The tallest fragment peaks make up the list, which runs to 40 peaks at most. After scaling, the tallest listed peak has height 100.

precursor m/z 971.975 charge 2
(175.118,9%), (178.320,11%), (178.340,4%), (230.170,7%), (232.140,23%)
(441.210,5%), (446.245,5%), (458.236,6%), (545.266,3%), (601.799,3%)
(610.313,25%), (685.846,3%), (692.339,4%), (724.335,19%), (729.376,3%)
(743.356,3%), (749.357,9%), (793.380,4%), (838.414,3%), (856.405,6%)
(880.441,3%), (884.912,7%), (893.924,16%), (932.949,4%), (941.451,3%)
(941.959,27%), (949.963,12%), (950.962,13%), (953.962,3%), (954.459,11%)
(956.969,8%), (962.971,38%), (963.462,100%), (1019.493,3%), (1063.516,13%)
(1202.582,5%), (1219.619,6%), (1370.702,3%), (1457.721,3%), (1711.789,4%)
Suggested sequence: (+229.16)-SEYDRGVNTFSPEGR (very strong)
Modifications: a TMT 6/10/11-plex tag on the N-terminus | Molecular formula: C80[13C]4H128N23[15N]O29 | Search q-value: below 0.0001 | Protein match: Proteasome subunit alpha type-5 (PSMA5, P28066) | Species: Homo sapiens | Neutral mass: 1941.935 Da | Order not fixed by the main ion series: S1-E2, Y3-D4, G6-N8, P12-E13
Assigned peaks:
y1 175.118
y2 232.140
y4 458.236
y5 545.266
y6 692.339
y7 793.380
y10 1063.516
y11 1219.619
y11++ 610.313
y13++ 749.357
b2 446.245
b4 724.335
b5 880.441
b11++ 743.356
b13++ 856.405
b14++ 884.912
y4-NH3 441.210
y11-NH3 1202.582
y11-NH3++ 601.799
b7-NH3 1019.493
p-H2O++ 962.971
p-NH3++ 963.462
intact tag 230.170

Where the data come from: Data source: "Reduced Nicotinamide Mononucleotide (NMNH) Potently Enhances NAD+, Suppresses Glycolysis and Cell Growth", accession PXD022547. Organism of origin: Homo sapiens. Sample conditions: material: cultured cells. The proteins had been digested by trypsin. Spectra were acquired by HCD fragmentation; the instrument was Orbitrap Fusion Lumos.